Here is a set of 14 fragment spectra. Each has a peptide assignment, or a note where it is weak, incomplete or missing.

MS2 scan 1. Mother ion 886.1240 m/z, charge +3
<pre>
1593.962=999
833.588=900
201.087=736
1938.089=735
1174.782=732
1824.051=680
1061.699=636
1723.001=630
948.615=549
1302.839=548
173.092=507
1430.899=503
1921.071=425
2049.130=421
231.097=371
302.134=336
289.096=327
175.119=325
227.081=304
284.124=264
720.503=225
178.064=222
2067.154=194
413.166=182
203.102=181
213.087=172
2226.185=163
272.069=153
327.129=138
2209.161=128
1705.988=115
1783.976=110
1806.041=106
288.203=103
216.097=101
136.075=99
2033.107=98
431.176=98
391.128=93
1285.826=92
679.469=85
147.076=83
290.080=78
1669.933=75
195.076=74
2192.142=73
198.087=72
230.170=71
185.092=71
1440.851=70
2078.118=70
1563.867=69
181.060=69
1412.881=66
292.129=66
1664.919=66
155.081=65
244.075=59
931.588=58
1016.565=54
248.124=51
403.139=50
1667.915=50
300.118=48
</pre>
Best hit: AETEC(+57.02)QNTEYQQLLDIK(+304.21)IR
Confidence in the match: 0.99
Competing matches: nothing close
Annotated peaks: {"Y immonium": 136.075, "a2": 173.092, "y1": 175.119, "int(NT-H2O)": 198.087, "b2": 201.087, "int(ET-CO)": 203.102, "int(ET-H2O)": 213.087, "int(NT)": 216.097, "int(ET)": 231.097, "int(EC(+57.02)-H2O)": 272.069, "b3-H2O": 284.124, "y2": 288.203, "int(C(+57.02)Q)": 289.096, "int(EC(+57.02))": 290.080, "int(YQ)": 292.129, "b3": 302.134, "int(TEC(+57.02))": 391.128, "int(C(+57.02)QN)": 403.139, "b4-H2O": 413.166, "b4": 431.176, "y3": 720.503, "y4": 833.588, "y5-NH3": 931.588, "y5": 948.615, "y6": 1061.699, "y7": 1174.782, "y8-NH3": 1285.826, "y8": 1302.839, "y9-H2O": 1412.881, "y9": 1430.899, "y10": 1593.962, "y11-NH3": 1705.988, "y11": 1723.001, "y12-H2O": 1806.041, "y12": 1824.051, "y13-NH3": 1921.071, "y13": 1938.089, "y14-NH3": 2049.130, "y15-NH3": 2209.161, "y15": 2226.185}

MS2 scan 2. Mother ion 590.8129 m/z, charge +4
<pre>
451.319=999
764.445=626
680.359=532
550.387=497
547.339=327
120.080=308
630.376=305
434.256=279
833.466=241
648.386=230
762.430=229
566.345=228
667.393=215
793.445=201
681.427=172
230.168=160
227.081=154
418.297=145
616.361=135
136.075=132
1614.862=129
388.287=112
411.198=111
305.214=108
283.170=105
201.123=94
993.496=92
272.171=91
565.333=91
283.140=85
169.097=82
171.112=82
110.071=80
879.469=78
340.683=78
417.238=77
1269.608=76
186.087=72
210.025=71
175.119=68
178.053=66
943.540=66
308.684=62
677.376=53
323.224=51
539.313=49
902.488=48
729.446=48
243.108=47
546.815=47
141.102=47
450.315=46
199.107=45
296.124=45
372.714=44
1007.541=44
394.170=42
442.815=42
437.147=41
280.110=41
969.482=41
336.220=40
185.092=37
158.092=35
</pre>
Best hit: (+304.21)-EITNAC(+57.02)FEPANQMVK(+304.21)
Confidence in the match: 0.99
Competing matches: nothing close
Annotated peaks: {"F immonium": 120.080, "int(PA-CO)": 141.102, "int(NA-CO)": 158.092, "int(PA)": 169.097, "int(NA)": 186.087, "int(NQ)": 243.108, "int(PAN)": 283.140, "tag ion": 305.214, "int(PANQ)": 411.198, "b1": 434.256, "int(C(+57.02)FE)": 437.147, "y1": 451.319, "b2": 547.339, "y2": 550.387, "b3-H2O": 630.376, "b3": 648.386, "y3": 681.427, "b4": 762.430, "b5": 833.466, "b6": 993.496, "b8": 1269.608}

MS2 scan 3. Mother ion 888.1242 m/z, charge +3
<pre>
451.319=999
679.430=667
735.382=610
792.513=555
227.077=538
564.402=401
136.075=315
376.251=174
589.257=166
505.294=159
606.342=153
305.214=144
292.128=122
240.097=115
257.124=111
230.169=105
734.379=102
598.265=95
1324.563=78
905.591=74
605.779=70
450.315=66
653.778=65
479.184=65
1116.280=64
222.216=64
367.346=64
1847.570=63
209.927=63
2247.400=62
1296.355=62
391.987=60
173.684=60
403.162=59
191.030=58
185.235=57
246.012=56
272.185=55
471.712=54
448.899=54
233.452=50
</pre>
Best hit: (+304.21)-AETEC(+57.02)QN(+0.98)AEYQQLLDIK(+304.21)
Confidence in the match: 0.45
Competing matches: (+304.21)-AETEC(+57.02)QNAEYQQLLDIK(+304.21) at M+1, 0.20; (+304.21)-AETEC(+57.02)QNAEYQ(+0.98)QLLDIK(+304.21), 0.10; (+304.21)-AETEC(+57.02)Q(+0.98)NAEYQQLLDIK(+304.21), 0.05; none of these, 0.20
Annotated peaks, taking the likeliest candidate: {"Y immonium": 136.075, "int(QQ)": 257.124, "int(YQ)": 292.128, "tag ion": 305.214, "b1": 376.251, "y1": 451.319, "b2": 505.294, "y2": 564.402, "b3": 606.342, "y3": 679.430, "b4": 735.382, "y4": 792.513, "y5": 905.591}

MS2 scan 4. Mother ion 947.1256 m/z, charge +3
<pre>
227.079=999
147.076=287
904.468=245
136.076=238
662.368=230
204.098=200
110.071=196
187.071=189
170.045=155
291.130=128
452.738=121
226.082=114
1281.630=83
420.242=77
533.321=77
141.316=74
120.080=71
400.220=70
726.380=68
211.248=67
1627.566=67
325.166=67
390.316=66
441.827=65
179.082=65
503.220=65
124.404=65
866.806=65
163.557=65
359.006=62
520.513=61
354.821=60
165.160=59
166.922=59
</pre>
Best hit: (+304.21)-DIENQYETQITQIEHEVSSSGQ
Confidence in the match: 0.90
Competing matches: nothing close
Annotated peaks: {"H immonium": 110.071, "Y immonium": 136.076, "y1": 147.076, "y2-NH3": 187.071, "y2": 204.098, "y3": 291.130, "b1": 420.242, "b2": 533.321, "b3": 662.368, "b5": 904.468}

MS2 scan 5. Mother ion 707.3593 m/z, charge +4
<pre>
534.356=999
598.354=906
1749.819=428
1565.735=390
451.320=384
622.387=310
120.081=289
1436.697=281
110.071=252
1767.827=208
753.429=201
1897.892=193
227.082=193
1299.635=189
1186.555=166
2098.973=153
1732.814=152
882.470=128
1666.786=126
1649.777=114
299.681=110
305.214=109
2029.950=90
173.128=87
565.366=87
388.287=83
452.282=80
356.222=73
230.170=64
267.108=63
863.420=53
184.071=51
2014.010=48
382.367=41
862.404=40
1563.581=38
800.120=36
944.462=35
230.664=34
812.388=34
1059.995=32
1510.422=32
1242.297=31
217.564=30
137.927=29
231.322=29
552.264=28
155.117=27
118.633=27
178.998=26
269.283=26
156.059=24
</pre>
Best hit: (+304.21)-FLGMESC(+57.02)GIHETTFNSIM(+15.99)K(+304.21)
Confidence in the match: 0.99
Competing matches: nothing close
Annotated peaks: {"H immonium": 110.071, "F immonium": 120.081, "int(HE)": 267.108, "y2++": 299.681, "tag ion": 305.214, "y3++": 356.222, "y1": 451.320, "b1": 452.282, "y2-CH4SO": 534.356, "b2": 565.366, "y2": 598.354, "b3": 622.387, "b4": 753.429, "b5": 882.470, "b8": 1186.555, "b9": 1299.635, "b10": 1436.697, "b11": 1565.735, "b12": 1666.786, "b13-H2O": 1749.819, "b13": 1767.827}

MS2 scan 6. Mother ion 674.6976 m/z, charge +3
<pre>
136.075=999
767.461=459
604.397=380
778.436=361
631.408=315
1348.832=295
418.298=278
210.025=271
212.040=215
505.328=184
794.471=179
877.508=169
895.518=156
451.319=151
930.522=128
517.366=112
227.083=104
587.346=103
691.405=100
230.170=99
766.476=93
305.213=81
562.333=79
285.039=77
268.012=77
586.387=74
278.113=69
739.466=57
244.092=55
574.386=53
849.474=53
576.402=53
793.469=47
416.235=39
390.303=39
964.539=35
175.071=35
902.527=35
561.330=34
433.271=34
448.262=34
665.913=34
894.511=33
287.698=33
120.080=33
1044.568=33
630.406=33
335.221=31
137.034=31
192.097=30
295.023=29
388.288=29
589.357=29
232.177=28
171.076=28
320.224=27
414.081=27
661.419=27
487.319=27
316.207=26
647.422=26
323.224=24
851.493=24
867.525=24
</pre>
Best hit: (+304.21)-ISVYYNEASSH(+15.99)K(+304.21)
Confidence in the match: 0.75
Competing matches: none of these, 0.25
Annotated peaks: {"Y immonium": 136.075, "int(SS)": 175.071, "int(NE)": 244.092, "int(YN)": 278.113, "tag ion": 305.213, "a1": 390.303, "y5-H2O++": 416.235, "b1": 418.298, "y1": 451.319, "b2-H2O": 487.319, "b2": 505.328, "a3": 576.402, "b3-H2O": 586.387, "y2-NH3": 587.346, "b3": 604.397, "y3": 691.405, "a4": 739.466, "b4": 767.461, "y4": 778.436, "y5": 849.474, "a5": 902.527, "b5": 930.522, "b6": 1044.568}

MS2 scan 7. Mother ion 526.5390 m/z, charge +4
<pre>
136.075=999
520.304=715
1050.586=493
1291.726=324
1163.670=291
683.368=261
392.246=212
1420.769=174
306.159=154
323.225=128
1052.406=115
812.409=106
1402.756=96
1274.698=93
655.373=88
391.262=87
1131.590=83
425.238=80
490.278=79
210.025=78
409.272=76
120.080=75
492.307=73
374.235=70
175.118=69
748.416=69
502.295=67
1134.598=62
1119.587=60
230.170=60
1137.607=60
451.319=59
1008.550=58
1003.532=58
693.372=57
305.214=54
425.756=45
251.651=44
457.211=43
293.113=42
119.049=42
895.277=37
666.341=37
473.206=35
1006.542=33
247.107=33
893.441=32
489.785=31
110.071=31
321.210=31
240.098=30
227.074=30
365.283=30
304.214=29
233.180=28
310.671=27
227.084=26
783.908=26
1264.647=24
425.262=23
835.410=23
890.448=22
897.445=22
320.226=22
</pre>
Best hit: (+304.21)-SQYEQLAEQN(+0.98)RK(+304.21)
Confidence in the match: 0.60
Competing matches: (+304.21)-SQYEQLAEQ(+0.98)NRK(+304.21), 0.40
Annotated peaks, taking the likeliest candidate: {"Y immonium": 136.075, "int(YE)": 293.113, "y2++": 304.214, "tag ion": 305.214, "b1": 392.246, "y4++": 425.756, "y1": 451.319, "y5++": 490.278, "a2": 492.307, "b2-H2O": 502.295, "b2": 520.304, "a3": 655.373, "b3-NH3": 666.341, "b3": 683.368, "y10-NH3++": 783.908, "b4": 812.409, "y6": 1050.586, "y7": 1163.670, "y8-NH3": 1274.698, "y8": 1291.726, "y9-H2O": 1402.756, "y9": 1420.769}

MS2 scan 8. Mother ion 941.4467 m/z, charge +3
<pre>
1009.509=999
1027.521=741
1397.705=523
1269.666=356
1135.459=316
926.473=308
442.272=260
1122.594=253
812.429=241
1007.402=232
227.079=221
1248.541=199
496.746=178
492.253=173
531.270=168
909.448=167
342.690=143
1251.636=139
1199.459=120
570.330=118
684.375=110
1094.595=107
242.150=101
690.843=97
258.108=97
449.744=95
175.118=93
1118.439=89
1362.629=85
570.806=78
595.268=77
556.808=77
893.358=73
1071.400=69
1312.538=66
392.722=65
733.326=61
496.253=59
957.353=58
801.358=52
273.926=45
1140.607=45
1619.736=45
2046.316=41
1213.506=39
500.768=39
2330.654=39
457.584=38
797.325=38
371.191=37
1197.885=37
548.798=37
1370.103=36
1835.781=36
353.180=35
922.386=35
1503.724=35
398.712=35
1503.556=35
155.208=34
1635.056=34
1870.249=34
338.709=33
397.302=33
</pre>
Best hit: (+304.21)-HQNQNTIQELLQNC(+57.02)ADC(+57.02)LM(+31.99)R
Confidence in the match: 0.85
Competing matches: none of these, 0.15
Annotated peaks: {"y1": 175.118, "int(IQ)": 242.150, "int(QE)": 258.108, "b3++": 342.690, "int(IQE-H2O)": 353.180, "int(IQE)": 371.191, "b1": 442.272, "b2": 570.330, "b7++": 570.806, "b3": 684.375, "b9-NH3++": 690.843, "y6": 797.325, "b4": 812.429, "b5-NH3": 909.448, "b5": 926.473, "y7": 957.353, "b6-H2O": 1009.509, "b6": 1027.521, "y8": 1071.400, "b7-H2O": 1122.594, "b7": 1140.607, "y9": 1199.459, "b8-NH3": 1251.636, "y10": 1312.538, "b9": 1397.705}

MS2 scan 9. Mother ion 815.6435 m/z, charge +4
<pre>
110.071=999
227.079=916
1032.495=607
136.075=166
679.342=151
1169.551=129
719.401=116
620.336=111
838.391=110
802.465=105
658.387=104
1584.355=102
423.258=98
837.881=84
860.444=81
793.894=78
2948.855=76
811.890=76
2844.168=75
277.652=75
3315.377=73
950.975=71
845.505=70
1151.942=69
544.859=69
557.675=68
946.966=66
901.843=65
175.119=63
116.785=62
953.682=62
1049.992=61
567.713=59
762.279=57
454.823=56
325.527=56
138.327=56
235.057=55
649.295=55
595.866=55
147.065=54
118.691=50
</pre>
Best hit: (+304.21)-WEVISDEHGIDPTGSYHGDSDLQLER
Confidence in the match: 0.90
Competing matches: nothing close
Annotated peaks: {"H immonium": 110.071, "Y immonium": 136.075, "y1": 175.119, "b2": 620.336, "y5": 658.387, "b9++": 679.342, "b3": 719.401, "y15++": 837.881, "y7": 860.444, "y9": 1032.495, "y10": 1169.551}

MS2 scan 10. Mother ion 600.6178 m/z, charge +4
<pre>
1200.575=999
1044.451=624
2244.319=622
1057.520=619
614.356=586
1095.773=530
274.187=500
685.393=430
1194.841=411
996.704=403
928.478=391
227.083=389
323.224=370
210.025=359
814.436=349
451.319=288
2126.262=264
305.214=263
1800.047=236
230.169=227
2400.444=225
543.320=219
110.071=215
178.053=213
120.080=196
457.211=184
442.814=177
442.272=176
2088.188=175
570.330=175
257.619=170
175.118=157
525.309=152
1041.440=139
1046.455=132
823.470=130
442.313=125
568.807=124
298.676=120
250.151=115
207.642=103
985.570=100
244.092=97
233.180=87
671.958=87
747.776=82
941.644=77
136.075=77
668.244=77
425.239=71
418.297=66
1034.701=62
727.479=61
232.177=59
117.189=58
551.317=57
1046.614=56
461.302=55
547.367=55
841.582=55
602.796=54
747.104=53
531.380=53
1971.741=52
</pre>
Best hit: (+304.21)-HTAAENEFVVLK(+304.21)K(+304.21) at M+1
Confidence in the match: 0.90
Competing matches: nothing close
Annotated peaks: {"H immonium": 110.071, "F immonium": 120.080, "b3-H2O++": 298.676, "tag ion": 305.214, "b1": 442.272, "y2++": 442.313, "y2++ isotope": 442.814, "y1": 451.319, "b2-H2O": 525.309, "b2": 543.320, "b8++": 602.796, "b3": 614.356, "b4": 685.393, "b5": 814.436, "b6": 928.478, "y3": 996.704, "b7": 1057.520, "y4": 1095.773, "y5": 1194.841}

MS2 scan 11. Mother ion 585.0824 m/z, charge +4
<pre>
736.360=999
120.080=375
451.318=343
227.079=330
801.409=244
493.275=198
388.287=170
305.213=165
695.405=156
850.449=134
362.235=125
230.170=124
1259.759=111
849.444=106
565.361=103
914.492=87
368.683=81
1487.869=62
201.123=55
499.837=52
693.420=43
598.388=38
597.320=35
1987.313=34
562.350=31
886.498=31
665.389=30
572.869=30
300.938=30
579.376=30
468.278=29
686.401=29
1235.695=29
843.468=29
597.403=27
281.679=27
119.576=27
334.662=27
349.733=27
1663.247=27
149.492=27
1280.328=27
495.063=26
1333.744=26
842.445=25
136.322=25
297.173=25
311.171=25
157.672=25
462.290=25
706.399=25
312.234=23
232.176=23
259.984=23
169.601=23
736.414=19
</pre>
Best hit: (+304.21)-GMQDLVEDFK(+304.21)NK(+304.21) at M+1
Confidence in the match: 0.99
Competing matches: nothing close
Annotated peaks: {"F immonium": 120.080, "tag ion": 305.213, "b1": 362.235, "y1": 451.318, "b2": 493.275, "y2": 565.361, "y4++": 572.869, "int(DFK(+304.21))": 695.405, "b4": 736.360, "b5": 849.444, "b5 isotope": 850.449, "y5": 1259.759, "y7": 1487.869}

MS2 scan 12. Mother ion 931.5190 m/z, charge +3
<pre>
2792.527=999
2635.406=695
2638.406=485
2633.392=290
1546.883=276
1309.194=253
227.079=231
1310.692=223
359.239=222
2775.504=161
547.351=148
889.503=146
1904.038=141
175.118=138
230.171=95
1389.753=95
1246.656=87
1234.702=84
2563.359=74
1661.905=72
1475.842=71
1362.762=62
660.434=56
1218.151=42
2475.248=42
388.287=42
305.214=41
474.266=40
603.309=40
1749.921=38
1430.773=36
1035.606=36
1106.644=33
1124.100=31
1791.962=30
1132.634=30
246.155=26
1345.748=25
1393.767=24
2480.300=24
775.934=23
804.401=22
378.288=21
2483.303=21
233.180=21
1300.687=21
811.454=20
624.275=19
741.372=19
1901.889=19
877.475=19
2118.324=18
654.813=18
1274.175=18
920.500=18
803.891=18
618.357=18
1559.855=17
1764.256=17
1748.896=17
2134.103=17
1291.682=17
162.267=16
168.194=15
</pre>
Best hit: NK(+304.21)LNDLEDALQQAK(+304.21)EDLAR
Confidence in the match: 0.99
Competing matches: nothing close
Annotated peaks: {"y1": 175.118, "y2": 246.155, "tag ion": 305.214, "y3": 359.239, "y4": 474.266, "b2": 547.351, "y5": 603.309, "b3": 660.434, "b5": 889.503, "y6": 1035.606, "y7": 1106.644, "y8": 1234.702, "b8": 1246.656, "y9-NH3": 1345.748, "y9": 1362.762, "b10": 1430.773, "y10": 1475.842, "y11": 1546.883, "y12": 1661.905, "y14": 1904.038, "precursor": 2792.527}

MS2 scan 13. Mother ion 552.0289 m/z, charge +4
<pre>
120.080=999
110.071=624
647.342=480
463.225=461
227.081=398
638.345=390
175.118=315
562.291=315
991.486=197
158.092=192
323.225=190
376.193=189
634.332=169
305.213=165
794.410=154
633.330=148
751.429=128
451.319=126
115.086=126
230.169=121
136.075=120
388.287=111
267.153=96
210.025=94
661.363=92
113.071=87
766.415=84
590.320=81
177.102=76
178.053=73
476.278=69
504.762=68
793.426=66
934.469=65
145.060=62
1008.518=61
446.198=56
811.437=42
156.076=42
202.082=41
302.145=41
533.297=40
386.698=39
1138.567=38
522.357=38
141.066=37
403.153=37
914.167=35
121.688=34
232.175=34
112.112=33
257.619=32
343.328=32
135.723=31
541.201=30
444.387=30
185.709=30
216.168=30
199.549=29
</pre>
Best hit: (+304.21)-GGGGGGFRGFSSGSAVVSGGSR at M+1
Confidence in the match: 0.90
Competing matches: nothing close
Annotated peaks: {"F immonium": 120.080, "int(SG)": 145.060, "y1-NH3": 158.092, "y1": 175.118, "int(SGG)": 202.082, "y3-NH3": 302.145, "tag ion": 305.213, "y4": 376.193, "y5-NH3": 446.198, "y5": 463.225, "b3": 476.278, "b4": 533.297, "y6": 562.291, "b5": 590.320, "b6": 647.342, "y7": 661.363, "a7": 766.415, "b7": 794.410, "b19-H2O++": 934.469}

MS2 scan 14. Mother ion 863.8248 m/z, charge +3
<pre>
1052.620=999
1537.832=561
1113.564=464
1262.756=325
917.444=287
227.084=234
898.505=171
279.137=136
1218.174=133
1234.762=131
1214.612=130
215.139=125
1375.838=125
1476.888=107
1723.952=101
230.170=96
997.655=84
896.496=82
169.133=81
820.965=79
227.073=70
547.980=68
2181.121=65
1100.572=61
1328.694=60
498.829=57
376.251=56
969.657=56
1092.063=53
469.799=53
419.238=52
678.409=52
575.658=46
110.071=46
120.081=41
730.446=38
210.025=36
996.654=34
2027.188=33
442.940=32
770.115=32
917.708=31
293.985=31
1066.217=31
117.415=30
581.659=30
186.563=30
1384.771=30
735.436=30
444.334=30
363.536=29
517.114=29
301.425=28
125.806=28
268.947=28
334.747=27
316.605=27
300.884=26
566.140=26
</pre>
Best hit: (+304.21)-AK(+304.21)EDPLLTPVPASENPFR
Confidence in the match: 0.90
Competing matches: nothing close
Annotated peaks: {"F immonium": 120.081, "int(LT)": 215.139, "b1": 376.251, "y3": 419.238, "y8": 917.444, "b4": 1052.620, "y10": 1113.564, "y11": 1214.612, "a6": 1234.762, "b6": 1262.756, "b7": 1375.838, "b8": 1476.888, "y14": 1537.832}

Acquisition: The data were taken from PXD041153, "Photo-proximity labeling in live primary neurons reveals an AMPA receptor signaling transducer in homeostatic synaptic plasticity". This sample is of Rattus norvegicus origin. The proteins were cleaved with trypsin. Instrument of acquisition: Orbitrap Exploris 480. Peaks come from MaxQuant's processed lists, in which most multiply charged fragments are given as 1+.